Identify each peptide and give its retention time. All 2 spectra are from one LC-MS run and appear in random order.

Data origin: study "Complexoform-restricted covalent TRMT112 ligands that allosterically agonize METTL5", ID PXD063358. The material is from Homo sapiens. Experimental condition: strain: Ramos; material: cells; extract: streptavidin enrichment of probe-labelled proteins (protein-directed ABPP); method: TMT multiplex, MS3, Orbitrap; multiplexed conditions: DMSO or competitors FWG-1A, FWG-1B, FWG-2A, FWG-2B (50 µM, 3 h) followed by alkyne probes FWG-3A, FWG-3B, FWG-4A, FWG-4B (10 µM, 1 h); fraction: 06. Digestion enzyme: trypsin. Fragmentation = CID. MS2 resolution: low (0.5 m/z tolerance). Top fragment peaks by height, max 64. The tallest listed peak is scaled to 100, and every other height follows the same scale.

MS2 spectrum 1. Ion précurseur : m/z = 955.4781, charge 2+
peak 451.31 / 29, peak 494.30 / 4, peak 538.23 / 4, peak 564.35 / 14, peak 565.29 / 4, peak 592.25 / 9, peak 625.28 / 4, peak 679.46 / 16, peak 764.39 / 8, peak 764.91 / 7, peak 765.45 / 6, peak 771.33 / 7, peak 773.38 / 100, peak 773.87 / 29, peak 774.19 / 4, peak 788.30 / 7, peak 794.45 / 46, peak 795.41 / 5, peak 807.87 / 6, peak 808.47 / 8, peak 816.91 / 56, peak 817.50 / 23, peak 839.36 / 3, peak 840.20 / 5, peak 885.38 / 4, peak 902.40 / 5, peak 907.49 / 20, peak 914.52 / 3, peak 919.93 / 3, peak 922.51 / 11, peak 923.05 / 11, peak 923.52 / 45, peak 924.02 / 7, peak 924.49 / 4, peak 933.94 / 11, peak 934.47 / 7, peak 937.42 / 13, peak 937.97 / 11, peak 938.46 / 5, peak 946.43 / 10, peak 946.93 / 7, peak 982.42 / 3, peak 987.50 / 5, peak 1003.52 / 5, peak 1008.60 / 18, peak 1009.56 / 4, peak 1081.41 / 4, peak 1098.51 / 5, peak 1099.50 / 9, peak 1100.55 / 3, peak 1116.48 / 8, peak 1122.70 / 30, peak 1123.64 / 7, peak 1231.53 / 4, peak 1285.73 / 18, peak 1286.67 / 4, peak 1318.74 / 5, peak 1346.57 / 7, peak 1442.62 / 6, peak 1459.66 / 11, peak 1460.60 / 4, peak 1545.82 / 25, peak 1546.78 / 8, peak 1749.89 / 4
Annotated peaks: 451.31 [y1 +K[TMTpro]]; 564.35 [y2 +L]; 679.46 [y3 +D]; 794.45 [y4 +D]; 907.49 [y5 +I]; 1008.60 [y6 +T]; 1122.70 [y7 +N]; 1285.73 [y8 +Y]; 1545.82 [y10 +PY]; 773.38 [y10++]; 816.91 [y11++ +S]; 625.28 [b5]; 788.30 [b6 +Y]; 902.40 [b7 +N]; 1003.52 [b8 +T]; 1116.48 [b9 +I]; 1231.53 [b10 +D]; 1346.57 [b11 +D]; 1459.66 [b12 +L]; 764.39 [y10-H2O++]; 771.33 [b6-NH3]; 885.38 [b7-NH3]; 1098.51 [b9-H2O]; 1099.50 [b9-NH3]; 1442.62 [b12-NH3]; 946.43 [precursor-H2O++]; 565.29 [y2 isotope]; 795.41 [y4 isotope]; 1009.56 [y6 isotope]; 1100.55 [b9-NH3 isotope]; 1123.64 [y7 isotope]; 1286.67 [y8 isotope]; 1460.60 [b12 isotope]; 1546.78 [y10 isotope]
Ranking:
#1 NYSPYYNTIDDLK[TMTpro] (high, 99%)
RT: 74.5 min

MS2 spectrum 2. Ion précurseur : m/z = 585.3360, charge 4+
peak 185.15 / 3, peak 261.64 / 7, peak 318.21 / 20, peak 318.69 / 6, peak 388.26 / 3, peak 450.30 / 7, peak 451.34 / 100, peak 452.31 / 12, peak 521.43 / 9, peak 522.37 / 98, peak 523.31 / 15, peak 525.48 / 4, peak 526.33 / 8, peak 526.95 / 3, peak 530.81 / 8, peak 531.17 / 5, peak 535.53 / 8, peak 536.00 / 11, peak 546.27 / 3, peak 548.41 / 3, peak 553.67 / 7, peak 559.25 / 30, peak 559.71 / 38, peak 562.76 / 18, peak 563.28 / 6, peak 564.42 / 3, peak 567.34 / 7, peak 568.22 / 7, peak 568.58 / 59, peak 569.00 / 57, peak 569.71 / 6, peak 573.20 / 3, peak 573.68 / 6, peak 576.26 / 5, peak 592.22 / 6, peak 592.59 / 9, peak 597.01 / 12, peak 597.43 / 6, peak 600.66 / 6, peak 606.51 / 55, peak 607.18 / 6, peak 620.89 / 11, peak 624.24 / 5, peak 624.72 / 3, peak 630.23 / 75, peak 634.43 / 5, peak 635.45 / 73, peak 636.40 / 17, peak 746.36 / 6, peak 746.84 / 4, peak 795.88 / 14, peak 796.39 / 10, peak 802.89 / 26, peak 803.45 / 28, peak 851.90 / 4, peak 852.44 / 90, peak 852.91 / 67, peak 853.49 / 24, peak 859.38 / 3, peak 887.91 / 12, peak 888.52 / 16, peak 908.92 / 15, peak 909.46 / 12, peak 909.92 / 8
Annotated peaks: 451.34 [y1 +K[TMTpro]]; 522.37 [y2 +A]; 635.45 [y3 +I]; 318.21 [y3++]; 888.52 [y10++]; 592.59 [y10+++]; 746.36 [b10++]; 802.89 [b11++ +I]; 536.00 [b11+++]; 852.44 [b12++ +V]; 569.00 [b12+++]; 908.92 [b13++ +I]; 606.51 [b13+++]; 630.23 [b14+++ +A]; 452.31 [y1 isotope]; 523.31 [y2 isotope]; 636.40 [y3 isotope]
Ranking:
#1 LGETYK[TMTpro]DHENIVIAK[TMTpro] (high, 99%)
RT: 44.4 min